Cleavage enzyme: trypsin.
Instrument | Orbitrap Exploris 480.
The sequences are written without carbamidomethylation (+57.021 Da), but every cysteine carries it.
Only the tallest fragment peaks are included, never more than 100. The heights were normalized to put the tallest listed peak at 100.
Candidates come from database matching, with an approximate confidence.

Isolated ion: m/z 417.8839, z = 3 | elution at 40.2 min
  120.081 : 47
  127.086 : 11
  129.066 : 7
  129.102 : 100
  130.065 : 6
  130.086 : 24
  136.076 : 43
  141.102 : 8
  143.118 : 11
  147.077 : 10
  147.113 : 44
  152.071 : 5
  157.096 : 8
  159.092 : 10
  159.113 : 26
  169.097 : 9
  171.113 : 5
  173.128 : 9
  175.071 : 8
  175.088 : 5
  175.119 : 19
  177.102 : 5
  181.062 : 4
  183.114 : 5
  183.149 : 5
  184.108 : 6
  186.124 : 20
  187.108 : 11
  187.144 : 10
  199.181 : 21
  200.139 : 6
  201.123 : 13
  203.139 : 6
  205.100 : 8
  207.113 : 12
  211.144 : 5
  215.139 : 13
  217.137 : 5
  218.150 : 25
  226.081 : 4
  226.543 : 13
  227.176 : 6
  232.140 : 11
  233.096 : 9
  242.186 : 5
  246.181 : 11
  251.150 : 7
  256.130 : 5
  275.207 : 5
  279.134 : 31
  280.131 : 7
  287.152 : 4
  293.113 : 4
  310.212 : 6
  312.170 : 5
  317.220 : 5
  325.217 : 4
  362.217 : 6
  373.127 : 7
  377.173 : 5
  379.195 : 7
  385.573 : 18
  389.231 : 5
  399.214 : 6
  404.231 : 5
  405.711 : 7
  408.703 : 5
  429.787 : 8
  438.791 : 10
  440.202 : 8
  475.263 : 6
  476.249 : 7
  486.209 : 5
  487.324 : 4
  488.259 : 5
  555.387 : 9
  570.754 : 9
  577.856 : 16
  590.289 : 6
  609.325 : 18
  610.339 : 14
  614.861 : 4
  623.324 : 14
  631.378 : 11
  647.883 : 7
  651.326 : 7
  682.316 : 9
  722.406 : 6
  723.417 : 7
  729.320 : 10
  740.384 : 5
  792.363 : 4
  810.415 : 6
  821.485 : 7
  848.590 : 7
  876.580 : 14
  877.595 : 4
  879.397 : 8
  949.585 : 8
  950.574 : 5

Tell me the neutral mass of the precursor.
1250.630 Da, the result of (m/z minus 1.00728) times 3.

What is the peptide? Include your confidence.
ENVVKDYWAK (prob. 0.99)

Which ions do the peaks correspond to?
y1-18 129.102, y1 147.113, Imm-Y 136.076, y2 218.150, y1-17 130.086, y2-17 201.123, Imm-W 159.092, y5 682.316, y6(2+) 405.711, y6 810.415, y2-18 200.139, y3 404.231, b2-18 226.081

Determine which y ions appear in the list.
y1, y2, y3, y5 and y6.

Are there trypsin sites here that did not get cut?
1 (after K5).

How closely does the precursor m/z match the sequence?
The error is +0.3 ppm, given a calculated m/z of 417.8838.